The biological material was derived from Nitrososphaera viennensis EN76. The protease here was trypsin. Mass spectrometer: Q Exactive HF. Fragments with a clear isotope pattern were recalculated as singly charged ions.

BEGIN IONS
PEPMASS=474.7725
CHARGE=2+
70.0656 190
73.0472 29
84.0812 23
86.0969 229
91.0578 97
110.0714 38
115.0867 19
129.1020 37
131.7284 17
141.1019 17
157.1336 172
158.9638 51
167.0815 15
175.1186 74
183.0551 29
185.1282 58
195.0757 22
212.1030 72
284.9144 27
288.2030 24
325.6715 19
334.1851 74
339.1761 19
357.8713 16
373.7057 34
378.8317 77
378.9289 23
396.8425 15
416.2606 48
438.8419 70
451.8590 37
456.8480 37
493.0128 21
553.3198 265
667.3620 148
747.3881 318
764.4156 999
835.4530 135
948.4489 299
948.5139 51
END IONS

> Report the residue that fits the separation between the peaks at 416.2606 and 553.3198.
Gap 137.0592: histidine (H), residue mass 137.0589.

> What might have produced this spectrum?
LAPNHQLR
Confidence: confident, 99%
Other contenders: nothing close

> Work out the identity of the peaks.
70.07	imm P
86.10	imm L/I
110.07	imm H
157.13	a2
175.12	y1
185.13	b2
212.10	int. PN
288.20	y2
325.67	y5-NH3²⁺
334.19	y5²⁺
416.26	y3
553.32	y4
667.36	y5
747.39	y6-NH3
764.42	y6
835.45	y7

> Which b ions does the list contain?
b2.

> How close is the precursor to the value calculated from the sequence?
+0.4 ppm, based on a calculated m/z of 474.7723.

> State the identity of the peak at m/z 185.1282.
m/z: 185.1282 | Ion: b2 | Description: the first 2 residues (LA), charge 1+

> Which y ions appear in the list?
y1, y2, y3, y4, y5, y6 and y7.